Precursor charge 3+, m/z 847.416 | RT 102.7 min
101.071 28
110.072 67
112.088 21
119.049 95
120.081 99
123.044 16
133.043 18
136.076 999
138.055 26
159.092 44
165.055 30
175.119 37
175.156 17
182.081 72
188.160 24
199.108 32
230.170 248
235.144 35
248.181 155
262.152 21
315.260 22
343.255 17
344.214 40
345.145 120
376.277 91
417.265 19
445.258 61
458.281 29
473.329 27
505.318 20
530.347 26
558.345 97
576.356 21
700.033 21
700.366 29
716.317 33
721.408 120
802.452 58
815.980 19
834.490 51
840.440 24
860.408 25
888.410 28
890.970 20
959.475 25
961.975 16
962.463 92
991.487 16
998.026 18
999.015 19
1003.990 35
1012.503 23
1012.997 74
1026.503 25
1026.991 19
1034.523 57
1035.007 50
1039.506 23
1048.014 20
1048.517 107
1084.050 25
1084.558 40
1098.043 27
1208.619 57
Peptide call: [TMT6plex]-NTLYLQM[Oxidation]NSLRTEDTAVYY - possible
Precursor neutral mass: 2539.226 Da
Peak annotations: 101.07 [immonium Q] | 112.09 [immonium R-NH3] | 136.08 [immonium Y] | 182.08 [y1] | 230.17 [cleaved tag] | 344.21 [b1] | 345.15 [y2] | 417.27 [a2] | 445.26 [b2] | 530.35 [a3] | 558.35 [b3] | 721.41 [b4] | 834.49 [b5] | 1039.51 [y17-H2O++] | 1048.52 [y17++]

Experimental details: The sample was sourced from Canis lupus familiaris. The sample: material: blood plasma. Digestion was done with trypsin. MS/MS acquired on Q Exactive Plus.